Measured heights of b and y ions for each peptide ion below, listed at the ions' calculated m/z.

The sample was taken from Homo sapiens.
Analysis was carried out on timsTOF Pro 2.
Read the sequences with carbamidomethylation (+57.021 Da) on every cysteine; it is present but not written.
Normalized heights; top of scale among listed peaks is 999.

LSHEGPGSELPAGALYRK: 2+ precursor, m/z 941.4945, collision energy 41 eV
466.277,527 = y3
467.225,790 = b4
524.246,627 = b5
650.398,999 = y5
988.594,318 = y9
1415.764,503 = y14

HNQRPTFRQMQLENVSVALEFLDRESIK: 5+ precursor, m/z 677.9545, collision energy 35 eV
268.638,282 = b4²⁺
347.229,261 = y3
504.280,356 = y8²⁺
519.273,373 = b8²⁺
568.801,282 = y9²⁺
625.343,441 = y10²⁺
632.373,256 = y5
648.823,267 = b10²⁺
660.862,999 = y11²⁺
710.396,203 = y12²⁺
712.852,259 = b11²⁺
747.400,414 = y6
753.912,526 = y13²⁺
769.394,65 = b12²⁺
803.446,314 = y14²⁺
833.915,488 = b13²⁺
860.467,429 = y15²⁺
860.484,179 = y7
890.937,705 = b14²⁺
924.989,344 = y16²⁺
940.471,238 = b15²⁺
981.531,156 = y17²⁺
983.987,367 = b16²⁺
1007.552,300 = y8
1033.521,270 = b17²⁺
1069.040,320 = b18²⁺
1136.595,209 = y9
1249.679,79 = y10
1320.716,200 = y11
1506.816,85 = y13

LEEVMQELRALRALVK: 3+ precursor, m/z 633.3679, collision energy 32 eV
372.177,999 = b3
471.245,619 = b4
714.429,719 = y12²⁺
763.964,706 = y13²⁺
826.961,453 = b14²⁺
828.485,932 = y14²⁺
893.006,466 = y15²⁺

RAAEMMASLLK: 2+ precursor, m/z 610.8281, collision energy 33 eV
428.225,470 = b4
559.266,245 = b5
761.343,284 = b7
848.375,999 = b8
961.459,347 = b9
993.511,258 = y9
1064.548,356 = y10
1074.543,559 = b10

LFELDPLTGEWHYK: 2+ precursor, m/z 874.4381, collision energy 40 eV
261.160,854 = b2
310.176,700 = y2
390.202,854 = b3
447.235,461 = y3
503.286,401 = b4
618.313,785 = b5
633.314,606 = y4
762.357,546 = y5
819.378,999 = y6
828.450,580 = b7
920.426,640 = y7
929.498,470 = b8
986.519,546 = b9
1033.510,478 = y8
1115.562,785 = b10
1130.563,751 = y9
1245.590,546 = y10
1301.641,487 = b11
1487.717,435 = y12

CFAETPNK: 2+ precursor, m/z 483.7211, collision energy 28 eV
308.106,357 = b2
358.208,407 = y3
379.143,344 = b3
459.256,323 = y4
588.299,204 = y5
609.234,222 = b5
659.336,999 = y6
706.286,100 = b6
806.404,410 = y7

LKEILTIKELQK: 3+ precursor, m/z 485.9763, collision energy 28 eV
242.186,632 = b2
323.200,528 = y5²⁺
371.229,632 = b3
379.742,806 = y6²⁺
388.255,380 = y3
430.266,793 = y7²⁺
470.315,606 = b8²⁺
484.313,393 = b4
486.808,954 = y8²⁺
517.298,528 = y4
543.350,857 = y9²⁺
597.397,619 = b5
607.871,561 = y10²⁺
645.393,928 = y5
671.919,174 = y11²⁺
698.445,438 = b6
758.477,245 = y6
811.529,999 = b7
859.525,716 = y7
939.624,561 = b8
972.609,728 = y8
1068.666,567 = b9
1085.693,232 = y9
1214.735,554 = y10